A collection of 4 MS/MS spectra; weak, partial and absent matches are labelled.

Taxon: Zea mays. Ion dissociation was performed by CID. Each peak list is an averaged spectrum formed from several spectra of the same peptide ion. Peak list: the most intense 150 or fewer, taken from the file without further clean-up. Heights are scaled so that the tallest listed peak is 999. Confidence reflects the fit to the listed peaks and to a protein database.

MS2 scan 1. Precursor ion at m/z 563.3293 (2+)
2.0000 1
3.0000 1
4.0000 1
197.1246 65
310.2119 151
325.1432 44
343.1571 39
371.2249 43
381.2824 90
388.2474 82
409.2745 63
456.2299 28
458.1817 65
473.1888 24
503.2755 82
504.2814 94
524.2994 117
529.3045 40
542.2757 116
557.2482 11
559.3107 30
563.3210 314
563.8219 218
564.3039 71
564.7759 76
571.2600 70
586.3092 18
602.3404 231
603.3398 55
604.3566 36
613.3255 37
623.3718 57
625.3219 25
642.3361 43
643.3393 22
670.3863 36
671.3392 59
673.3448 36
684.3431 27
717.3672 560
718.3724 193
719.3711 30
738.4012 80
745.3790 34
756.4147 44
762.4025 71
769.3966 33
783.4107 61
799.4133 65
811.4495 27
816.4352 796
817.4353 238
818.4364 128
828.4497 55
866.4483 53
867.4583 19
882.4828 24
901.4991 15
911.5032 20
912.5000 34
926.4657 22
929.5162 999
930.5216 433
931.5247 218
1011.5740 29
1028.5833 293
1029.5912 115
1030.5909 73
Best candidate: PVLVDVDQLK
Certainty: 99%
Runners-up: nothing close
Elemental formula: C51H88N12O16 | Theoretical neutral mass: 1124.6441 Da | Bond coverage: 8 of 9
Fragment annotation: 388.2474 = y3, 503.2755 = y4, 602.3404 = y5, 717.3672 = y6, 816.4352 = y7, 929.5162 = y8, 1028.5833 = y9, 197.1246 = b2, 310.2119 = b3, 409.2745 = b4, 524.2994 = b5, 623.3718 = b6, 866.4483 = b8, 371.2249 = y3-NH3, 799.4133 = y7-NH3, 911.5032 = y8-H2O, 381.2824 = a4, 563.3210 = precursor²⁺, 343.1571 = int VDQ, 458.1817 = int DVDQ, 563.8219 = precursor²⁺ isotope, 603.3398 = y5 isotope, 718.3724 = y6 isotope, 719.3711 = y6 2nd isotope, 817.4353 = y7 isotope, 818.4364 = y7 2nd isotope, 867.4583 = b8 isotope, 930.5216 = y8 isotope, 931.5247 = y8 2nd isotope, 1029.5912 = y9 isotope, 1030.5909 = y9 2nd isotope

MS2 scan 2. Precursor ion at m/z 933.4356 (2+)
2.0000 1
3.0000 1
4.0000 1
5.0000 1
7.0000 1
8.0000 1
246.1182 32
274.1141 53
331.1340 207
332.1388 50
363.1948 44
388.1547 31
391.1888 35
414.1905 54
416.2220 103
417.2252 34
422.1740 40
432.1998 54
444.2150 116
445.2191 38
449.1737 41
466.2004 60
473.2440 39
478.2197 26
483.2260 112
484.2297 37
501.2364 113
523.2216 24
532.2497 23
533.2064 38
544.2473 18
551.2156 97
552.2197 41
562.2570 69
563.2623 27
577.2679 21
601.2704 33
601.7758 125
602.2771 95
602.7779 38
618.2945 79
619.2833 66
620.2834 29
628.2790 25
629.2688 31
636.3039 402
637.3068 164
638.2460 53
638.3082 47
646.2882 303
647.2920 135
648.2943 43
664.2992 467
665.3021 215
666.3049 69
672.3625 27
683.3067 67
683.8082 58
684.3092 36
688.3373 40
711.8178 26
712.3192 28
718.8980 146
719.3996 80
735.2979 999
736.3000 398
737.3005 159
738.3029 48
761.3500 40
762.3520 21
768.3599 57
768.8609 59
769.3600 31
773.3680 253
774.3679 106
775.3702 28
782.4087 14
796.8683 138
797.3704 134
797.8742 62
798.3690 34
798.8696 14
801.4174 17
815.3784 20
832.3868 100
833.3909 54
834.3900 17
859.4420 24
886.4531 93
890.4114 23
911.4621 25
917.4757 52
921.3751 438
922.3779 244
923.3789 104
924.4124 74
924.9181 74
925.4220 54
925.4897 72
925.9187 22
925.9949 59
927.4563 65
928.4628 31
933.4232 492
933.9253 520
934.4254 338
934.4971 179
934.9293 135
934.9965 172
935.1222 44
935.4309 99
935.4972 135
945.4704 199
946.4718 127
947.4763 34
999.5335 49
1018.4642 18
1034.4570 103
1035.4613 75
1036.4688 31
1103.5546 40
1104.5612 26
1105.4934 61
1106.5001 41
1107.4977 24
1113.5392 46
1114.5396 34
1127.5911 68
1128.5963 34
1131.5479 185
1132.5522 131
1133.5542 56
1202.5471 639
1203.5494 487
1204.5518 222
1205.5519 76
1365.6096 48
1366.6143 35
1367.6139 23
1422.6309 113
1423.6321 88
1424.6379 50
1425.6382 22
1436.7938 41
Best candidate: SWGIGYPALWPSESC[+57.0215]R
Certainty: 99%
Runners-up: nothing close
Elemental formula: C85H120N22O24S | Theoretical neutral mass: 1864.8567 Da | Bond coverage: 12 of 15
Fragment annotation: 422.1740 = y3, 551.2156 = y4, 638.2460 = y5, 735.2979 = y6, 921.3751 = y7, 1034.4570 = y8, 1105.4934 = y9, 1202.5471 = y10, 601.7758 = y10²⁺, 1365.6096 = y11, 683.3067 = y11²⁺, 1422.6309 = y12, 711.8178 = y12²⁺, 768.3599 = y13²⁺, 796.8683 = y14²⁺, 274.1141 = b2, 331.1340 = b3, 444.2150 = b4, 501.2364 = b5, 664.2992 = b6, 761.3500 = b7, 832.3868 = b8, 945.4704 = b9, 1131.5479 = b10, 533.2064 = y4-H2O, 544.2473 = y9-H2O²⁺, 483.2260 = b5-H2O, 646.2882 = b6-H2O, 927.4563 = b9-H2O, 1113.5392 = b10-H2O, 246.1182 = a2, 416.2220 = a4, 473.2440 = a5, 636.3039 = a6, 917.4757 = a9, 1103.5546 = a10, 924.4124 = precursor-H2O²⁺, 933.4232 = precursor²⁺, 391.1888 = int GIGY, 332.1388 = b3 isotope, 417.2252 = a4 isotope, 445.2191 = b4 isotope, 484.2297 = b5-H2O isotope, 552.2197 = y4 isotope, 602.2771 = y10²⁺ isotope, 602.7779 = y10²⁺ 2nd isotope, 637.3068 = a6 isotope, 638.3082 = a6 2nd isotope, 647.2920 = b6-H2O isotope, 648.2943 = b6-H2O 2nd isotope, 665.3021 = b6 isotope, 666.3049 = b6 2nd isotope, 683.8082 = y11²⁺ isotope, 684.3092 = y11²⁺ 2nd isotope, 712.3192 = y12²⁺ isotope, 736.3000 = y6 isotope, 737.3005 = y6 2nd isotope, 738.3029 = y6 3rd isotope, 762.3520 = b7 isotope, 768.8609 = y13²⁺ isotope, 769.3600 = y13²⁺ 2nd isotope, 797.3704 = y14²⁺ isotope, 797.8742 = y14²⁺ 2nd isotope, 798.3690 = y14²⁺ 3rd isotope, 833.3909 = b8 isotope, 834.3900 = b8 2nd isotope, 922.3779 = y7 isotope, 923.3789 = y7 2nd isotope, 924.9181 = precursor-H2O²⁺ isotope, 925.4220 = precursor-H2O²⁺ 2nd isotope, 925.9187 = precursor-H2O²⁺ 3rd isotope, 928.4628 = b9-H2O isotope, 933.9253 = precursor²⁺ isotope, 934.4254 = precursor²⁺ 2nd isotope, 934.9293 = precursor²⁺ 3rd isotope, 946.4718 = b9 isotope, 947.4763 = b9 2nd isotope, 1035.4613 = y8 isotope, 1036.4688 = y8 2nd isotope, 1104.5612 = a10 isotope, 1106.5001 = y9 isotope, 1107.4977 = y9 2nd isotope, 1114.5396 = b10-H2O isotope, 1132.5522 = b10 isotope, 1133.5542 = b10 2nd isotope, 1203.5494 = y10 isotope, 1204.5518 = y10 2nd isotope, 1205.5519 = y10 3rd isotope, 1366.6143 = y11 isotope, 1367.6139 = y11 2nd isotope, 1423.6321 = y12 isotope, 1424.6379 = y12 2nd isotope, 1425.6382 = y12 3rd isotope

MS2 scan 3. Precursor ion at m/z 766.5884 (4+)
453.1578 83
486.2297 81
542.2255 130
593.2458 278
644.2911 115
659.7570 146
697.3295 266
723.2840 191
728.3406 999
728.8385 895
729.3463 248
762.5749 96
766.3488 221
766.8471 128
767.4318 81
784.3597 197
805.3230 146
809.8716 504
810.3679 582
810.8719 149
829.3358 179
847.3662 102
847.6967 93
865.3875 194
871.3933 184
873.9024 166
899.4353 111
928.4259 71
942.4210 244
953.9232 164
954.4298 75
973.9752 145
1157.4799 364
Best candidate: RPWEQSSGNN[+0.9840]C[+57.0215]QYPATMLLTADHDDR
Certainty: 70%
Runners-up: RPWEQSSGN[+0.9840]NC[+57.0215]QYPATMLLTADHDDR (prob. 20%)
The fragments leave the site open.
Fragment annotation for the first candidate: 542.2255 = y4, 829.3358 = y7, 942.4210 = y8, 644.2911 = y11²⁺, 728.3406 = y13²⁺, 809.8716 = y14²⁺, 873.9024 = y15²⁺, 953.9232 = y16²⁺, 697.3295 = b5, 784.3597 = b6, 871.3933 = b7, 928.4259 = b8, 1157.4799 = b10, 723.2840 = b12²⁺, 865.3875 = y15-NH3²⁺, 728.8385 = y13²⁺ isotope, 729.3463 = y13²⁺ 2nd isotope, 810.3679 = y14²⁺ isotope, 810.8719 = y14²⁺ 2nd isotope, 954.4298 = y16²⁺ isotope

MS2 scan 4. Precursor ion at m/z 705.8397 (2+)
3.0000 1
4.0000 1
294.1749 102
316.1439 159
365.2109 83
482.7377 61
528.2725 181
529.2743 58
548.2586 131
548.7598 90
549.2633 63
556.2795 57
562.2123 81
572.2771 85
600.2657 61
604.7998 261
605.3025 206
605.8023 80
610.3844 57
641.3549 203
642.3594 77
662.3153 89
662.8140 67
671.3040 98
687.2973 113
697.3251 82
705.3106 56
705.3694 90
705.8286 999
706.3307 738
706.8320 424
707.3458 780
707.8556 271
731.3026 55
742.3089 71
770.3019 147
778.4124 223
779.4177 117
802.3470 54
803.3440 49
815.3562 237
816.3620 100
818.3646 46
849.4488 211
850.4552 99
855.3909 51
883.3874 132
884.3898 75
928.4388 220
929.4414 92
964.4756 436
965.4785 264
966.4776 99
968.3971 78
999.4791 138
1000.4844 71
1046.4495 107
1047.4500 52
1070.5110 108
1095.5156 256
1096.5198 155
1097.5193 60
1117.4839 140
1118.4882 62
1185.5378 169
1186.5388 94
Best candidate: SDLMDAHLYAFK
Certainty: 99%
Runners-up: nothing close
Elemental formula: C64H95N15O19S | Theoretical neutral mass: 1409.6649 Da | Bond coverage: 10 of 11
Fragment annotation: 294.1749 = y2, 365.2109 = y3, 528.2725 = y4, 641.3549 = y5, 778.4124 = y6, 849.4488 = y7, 964.4756 = y8, 482.7377 = y8²⁺, 1095.5156 = y9, 548.2586 = y9²⁺, 604.7998 = y10²⁺, 662.3153 = y11²⁺, 316.1439 = b3, 562.2123 = b5, 770.3019 = b7, 883.3874 = b8, 1046.4495 = b9, 1117.4839 = b10, 742.3089 = a7, 855.3909 = a8, 697.3251 = precursor-NH3²⁺, 705.8286 = precursor²⁺, 529.2743 = y4 isotope, 548.7598 = y9²⁺ isotope, 549.2633 = y9²⁺ 2nd isotope, 605.3025 = y10²⁺ isotope, 605.8023 = y10²⁺ 2nd isotope, 642.3594 = y5 isotope, 662.8140 = y11²⁺ isotope, 706.3307 = precursor²⁺ isotope, 706.8320 = precursor²⁺ 2nd isotope, 779.4177 = y6 isotope, 850.4552 = y7 isotope, 884.3898 = b8 isotope, 965.4785 = y8 isotope, 966.4776 = y8 2nd isotope, 1047.4500 = b9 isotope, 1096.5198 = y9 isotope, 1097.5193 = y9 2nd isotope, 1118.4882 = b10 isotope